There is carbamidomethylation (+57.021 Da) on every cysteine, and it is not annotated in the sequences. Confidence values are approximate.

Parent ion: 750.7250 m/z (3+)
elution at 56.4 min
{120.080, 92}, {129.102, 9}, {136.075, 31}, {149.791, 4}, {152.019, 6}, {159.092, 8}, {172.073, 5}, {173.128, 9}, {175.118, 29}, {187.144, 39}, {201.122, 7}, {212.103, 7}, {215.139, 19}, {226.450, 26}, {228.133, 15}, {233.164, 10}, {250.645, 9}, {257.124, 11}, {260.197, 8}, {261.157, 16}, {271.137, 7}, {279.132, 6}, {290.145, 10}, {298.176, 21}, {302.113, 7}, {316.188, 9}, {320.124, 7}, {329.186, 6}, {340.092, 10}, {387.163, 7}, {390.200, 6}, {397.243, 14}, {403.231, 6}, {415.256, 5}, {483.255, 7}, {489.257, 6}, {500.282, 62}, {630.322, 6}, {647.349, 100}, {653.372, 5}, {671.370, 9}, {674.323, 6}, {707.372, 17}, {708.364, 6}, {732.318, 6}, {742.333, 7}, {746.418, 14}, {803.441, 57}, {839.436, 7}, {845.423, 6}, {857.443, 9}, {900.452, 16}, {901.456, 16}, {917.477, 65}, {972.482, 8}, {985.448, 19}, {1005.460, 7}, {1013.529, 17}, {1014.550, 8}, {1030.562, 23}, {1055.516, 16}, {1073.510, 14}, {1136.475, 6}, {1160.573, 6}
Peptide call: TLTVQQWDTFLNGVFPLDR
Conf.: 99%
Modified residues: none | Mass error: +2.3 ppm | Explained intensity: 78% | Cleavages seen: 16 of 18 | Precursor neutral mass: 2249.153 Da | Stretches of unproven order: T1-L2
Assigned peaks:
{120.080, 92} imm(F), {129.102, 9} unassigned, {136.075, 31} unassigned, {149.791, 4} unassigned, {152.019, 6} unassigned, {159.092, 8} imm(W), {172.073, 5} internal NG, {173.128, 9} internal TV-CO, {175.118, 29} y1, {187.144, 39} a2, {201.122, 7} internal TV, {212.103, 7} unassigned, {215.139, 19} b2, {226.450, 26} unassigned, {228.133, 15} internal VQ, {233.164, 10} internal FL-CO, {250.645, 9} y4++, {257.124, 11} internal QQ, {260.197, 8} unassigned, {261.157, 16} internal FL, {271.137, 7} internal NGV, {279.132, 6} unassigned, {290.145, 10} y2, {298.176, 21} b3-H2O, {302.113, 7} internal WD, {316.188, 9} b3, {320.124, 7} unassigned, {329.186, 6} unassigned, {340.092, 10} unassigned, {387.163, 7} unassigned, {390.200, 6} unassigned, {397.243, 14} b4-H2O, {403.231, 6} y3, {415.256, 5} b4, {483.255, 7} y4-NH3, {489.257, 6} unassigned, {500.282, 62} y4, {630.322, 6} y5-NH3, {647.349, 100} y5, {653.372, 5} b6-H2O, {671.370, 9} b6, {674.323, 6} unassigned, {707.372, 17} unassigned, {708.364, 6} unassigned, {732.318, 6} unassigned, {742.333, 7} unassigned, {746.418, 14} y6, {803.441, 57} y7, {839.436, 7} b7-H2O, {845.423, 6} y14-H2O++, {857.443, 9} b7, {900.452, 16} y8-NH3, {901.456, 16} y8-NH3 M+1, {917.477, 65} y8, {972.482, 8} b8, {985.448, 19} unassigned, {1005.460, 7} unassigned, {1013.529, 17} y9-NH3, {1014.550, 8} unassigned, {1030.562, 23} y9, {1055.516, 16} b9-H2O, {1073.510, 14} b9, {1136.475, 6} unassigned, {1160.573, 6} unassigned

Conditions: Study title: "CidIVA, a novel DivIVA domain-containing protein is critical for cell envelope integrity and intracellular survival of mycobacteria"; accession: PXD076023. Conditions of this sample: organism: Mycobacterium smegmatis; material: cell lysate immunoprecipitate; treatment: anti-FLAG pull-down; time: 12 h growth. Protein digestion was performed with trypsin. The measurements used orbitrap as the mass spectrometer and HCD for fragmentation.